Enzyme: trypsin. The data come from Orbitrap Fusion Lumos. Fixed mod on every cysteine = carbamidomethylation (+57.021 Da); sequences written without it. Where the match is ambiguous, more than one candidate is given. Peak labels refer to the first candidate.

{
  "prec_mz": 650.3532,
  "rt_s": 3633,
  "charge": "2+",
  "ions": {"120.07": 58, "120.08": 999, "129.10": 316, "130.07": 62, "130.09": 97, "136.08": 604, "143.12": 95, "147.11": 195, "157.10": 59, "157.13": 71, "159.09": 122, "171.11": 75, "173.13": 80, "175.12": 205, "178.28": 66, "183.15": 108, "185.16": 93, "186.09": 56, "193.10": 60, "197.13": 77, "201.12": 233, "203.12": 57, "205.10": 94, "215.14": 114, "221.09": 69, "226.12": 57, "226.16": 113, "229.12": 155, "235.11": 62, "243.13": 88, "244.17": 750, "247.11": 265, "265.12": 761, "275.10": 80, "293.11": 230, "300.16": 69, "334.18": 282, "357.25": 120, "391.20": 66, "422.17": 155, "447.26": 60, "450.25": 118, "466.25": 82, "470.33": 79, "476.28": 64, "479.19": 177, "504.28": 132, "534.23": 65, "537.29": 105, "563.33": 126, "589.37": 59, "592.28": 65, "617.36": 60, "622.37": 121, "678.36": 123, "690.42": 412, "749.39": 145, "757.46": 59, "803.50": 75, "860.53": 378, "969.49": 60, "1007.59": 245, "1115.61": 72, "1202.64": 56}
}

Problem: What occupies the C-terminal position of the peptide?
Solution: K = lysine.

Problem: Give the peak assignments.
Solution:
147.11	y1 +K
244.17	y2 +P
357.25	y3 +L
470.33	y4 +L
690.42	y6 +GY
803.50	y7 +I
860.53	y8 +G
1007.59	y9 +F
293.11	b2 +EY
129.10	y1-H2O
130.09	y1-NH3
226.16	y2-H2O
275.10	b2-H2O
422.17	b3-H2O
479.19	b4-H2O
592.28	b5-H2O
265.12	a2
143.12	internal GI-CO
171.11	internal GI
193.10	internal GY-CO
205.10	internal FG
221.09	internal GY
334.18	internal IGY
391.20	internal GIGY
447.26	internal IGYL
120.08	Imm-F
136.08	Imm-Y

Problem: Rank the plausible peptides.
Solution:
  EYFGIGYLLPK: 0.99

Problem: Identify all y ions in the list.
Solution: y1, y2, y3, y4, y6, y7, y8 and y9.